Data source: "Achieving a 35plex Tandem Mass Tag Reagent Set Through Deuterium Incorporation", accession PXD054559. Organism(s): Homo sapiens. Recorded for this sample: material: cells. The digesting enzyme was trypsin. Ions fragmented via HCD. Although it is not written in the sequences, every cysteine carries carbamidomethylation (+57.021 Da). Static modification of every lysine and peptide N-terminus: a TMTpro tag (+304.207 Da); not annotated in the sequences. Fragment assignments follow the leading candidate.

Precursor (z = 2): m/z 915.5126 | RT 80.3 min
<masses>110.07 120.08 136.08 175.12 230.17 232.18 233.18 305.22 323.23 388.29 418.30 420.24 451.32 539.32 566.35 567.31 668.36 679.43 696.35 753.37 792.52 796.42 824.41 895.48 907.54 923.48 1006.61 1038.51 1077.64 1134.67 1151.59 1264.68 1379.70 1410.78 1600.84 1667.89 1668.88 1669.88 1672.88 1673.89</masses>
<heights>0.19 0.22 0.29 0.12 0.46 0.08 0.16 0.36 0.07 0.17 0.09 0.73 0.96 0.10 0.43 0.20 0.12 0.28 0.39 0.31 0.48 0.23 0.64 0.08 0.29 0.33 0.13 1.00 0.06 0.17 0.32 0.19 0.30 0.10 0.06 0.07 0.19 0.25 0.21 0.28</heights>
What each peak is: Imm-F (120.08), cleaved tag (305.22), b1 (420.24), y1 (451.32), a2 (539.32), y2 (566.35), b2 (567.31), a3 (668.36), y3 (679.43), b3 (696.35), b4 (753.37), y4 (792.52), a5 (796.42), b5 (824.41), a6 (895.48), y5 (907.54), b6 (923.48), y6 (1006.61), b7 (1038.51), y7 (1077.64), y8 (1134.67), b8 (1151.59), b9 (1264.68), b10 (1379.70), y10 (1410.78)
Proposed sequence: DFEGAVDLLDK
ID confidence: 99%
Molecular formula: C70[13C]14H134N14[15N]4O26
Theoretical neutral mass: 1829.0068 Da
Precursor mass error: +2.1 ppm
Share of listed intensity explained: 76%
Species: Homo sapiens
Neutral mass: 1829.011 Da
Residues whose order the peaks leave open: none